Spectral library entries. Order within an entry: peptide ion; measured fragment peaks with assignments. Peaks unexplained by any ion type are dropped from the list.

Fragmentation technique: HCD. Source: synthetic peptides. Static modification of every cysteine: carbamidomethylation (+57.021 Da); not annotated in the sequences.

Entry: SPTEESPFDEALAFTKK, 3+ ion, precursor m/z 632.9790
```text
120.081;21 [imm(F)]
129.102;24 [y1-H2O]
147.113;14 [y1]
157.097;56 [a2]
185.092;45 [b2]
203.102;15 [internal TE-CO]
213.087;9 [internal TE-H2O]
230.150;15 [internal TK]
231.097;24 [internal TE]
245.076;24 [internal DE]
275.207;13 [y2]
286.140;9 [b3]
354.225;16 [y6++]
360.154;30 [internal PFD]
376.255;23 [y3]
389.744;13 [y7++]
397.171;10 [b4-H2O]
415.182;14 [b4]
445.262;11 [y8-H2O++]
454.266;9 [y8++]
489.198;10 [internal PFDE]
511.780;11 [y9++]
523.324;47 [y4]
526.211;8 [b5-H2O]
544.225;33 [b5]
594.361;100 [y5]
603.968;74 [y16+++]
613.246;25 [b6-H2O]
626.977;26 [parent-H2O+++]
627.309;33 [parent-NH3+++]
631.256;49 [b6]
677.356;52 [y12++]
707.445;71 [y6]
732.870;22 [y13-H2O++]
741.878;46 [y13++]
778.485;46 [y7]
797.394;16 [y14-H2O++]
806.401;39 [y14++]
847.918;11 [y15-H2O++]
848.418;14 [y15-H2O++ 13C]
856.923;68 [y15++]
875.375;16 [b8]
907.526;25 [y8]
990.403;25 [b9]
1022.551;31 [y9]
1119.449;13 [b10]
1190.483;15 [b11]
1266.674;17 [y11]
```
Reliability: 95%
Other candidates: PSTEESPFDEALAFTKK 5%

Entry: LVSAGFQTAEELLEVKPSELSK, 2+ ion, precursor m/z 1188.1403
```text
347.228;14 [y3]
660.355;90 [y6]
703.377;12 [b7]
788.452;86 [y7]
804.421;11 [b8]
875.462;13 [b9]
887.512;32 [y8]
1003.039;9 [y18++]
1016.564;37 [y9]
1038.544;20 [y19++]
1071.566;8 [b20++]
1082.066;49 [y20++]
1115.086;15 [b21++]
1129.645;22 [y10]
1133.570;14 [b11]
1179.120;100 [parent-H2O++]
1242.716;18 [y11]
1359.732;18 [b13]
1371.798;10 [y12]
1488.776;21 [b14]
1500.806;9 [y13]
1571.850;10 [y14]
1587.846;32 [b15]
```
Reliability: 99%